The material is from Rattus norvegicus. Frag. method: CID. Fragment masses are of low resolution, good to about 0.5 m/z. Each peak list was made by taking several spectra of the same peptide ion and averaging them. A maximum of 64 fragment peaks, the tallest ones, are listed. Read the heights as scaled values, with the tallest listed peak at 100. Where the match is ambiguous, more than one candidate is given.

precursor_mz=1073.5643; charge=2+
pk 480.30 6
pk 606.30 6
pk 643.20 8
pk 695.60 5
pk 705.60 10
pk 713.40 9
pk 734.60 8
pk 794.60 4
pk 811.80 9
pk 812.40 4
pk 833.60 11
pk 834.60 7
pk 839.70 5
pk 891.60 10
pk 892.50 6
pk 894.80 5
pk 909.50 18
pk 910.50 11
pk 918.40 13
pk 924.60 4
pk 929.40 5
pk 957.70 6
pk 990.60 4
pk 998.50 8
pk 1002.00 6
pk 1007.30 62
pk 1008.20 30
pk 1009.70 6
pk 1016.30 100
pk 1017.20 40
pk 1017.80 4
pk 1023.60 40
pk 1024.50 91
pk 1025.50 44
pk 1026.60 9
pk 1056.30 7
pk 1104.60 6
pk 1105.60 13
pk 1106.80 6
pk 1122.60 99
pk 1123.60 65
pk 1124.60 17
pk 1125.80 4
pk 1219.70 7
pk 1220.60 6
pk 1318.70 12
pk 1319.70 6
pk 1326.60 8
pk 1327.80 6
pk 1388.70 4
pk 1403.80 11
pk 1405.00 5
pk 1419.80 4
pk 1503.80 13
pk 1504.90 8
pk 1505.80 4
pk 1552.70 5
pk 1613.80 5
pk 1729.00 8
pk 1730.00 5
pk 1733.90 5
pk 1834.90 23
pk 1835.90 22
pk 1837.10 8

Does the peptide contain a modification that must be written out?
Yes, this peptide carries carbamidomethylation on C1.

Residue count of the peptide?
Residue count: 21.

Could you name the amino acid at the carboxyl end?
Proline [P].

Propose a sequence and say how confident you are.
C(+57.02)EKPGAPALVVPALNSETPVP 99%

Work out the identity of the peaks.
m/z 1016.30: b20++
m/z 1122.60: b11
m/z 1024.50: y10
m/z 1123.60: y11
m/z 1025.50: y10 isotope
m/z 1023.60: b10
m/z 1834.90: b18
m/z 1835.90: b18 isotope
m/z 909.50: y9-H2O
m/z 1124.60: y11 isotope
m/z 1503.80: y15
m/z 1105.60: b11-NH3 or y11-H2O
m/z 1318.70: y13-NH3
m/z 1403.80: b14
m/z 1504.90: y15 isotope
m/z 1729.00: y18
m/z 643.20: b6
m/z 1219.70: b12
m/z 1104.60: b11-H2O
m/z 1220.60: b12 isotope
m/z 1319.70: y13-NH3 isotope
m/z 1733.90: b17
m/z 1405.00: b14 isotope
m/z 1730.00: y18 isotope
m/z 1613.80: y17-H2O
m/z 924.60: b9
m/z 1388.70: y14-H2O

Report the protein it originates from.
Alpha-lactalbumin (Lalba, P00714), residues 139 to 159.

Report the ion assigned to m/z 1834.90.
m/z 1834.90 corresponds to b18, i.e. the first 18 residues (CEKPGAPALVVPALNSET), charge 1+.

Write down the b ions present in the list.
b6, b9, b10, b11, b12, b14, b17, b18 and b20.

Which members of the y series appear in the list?
y10, y11, y15 and y18.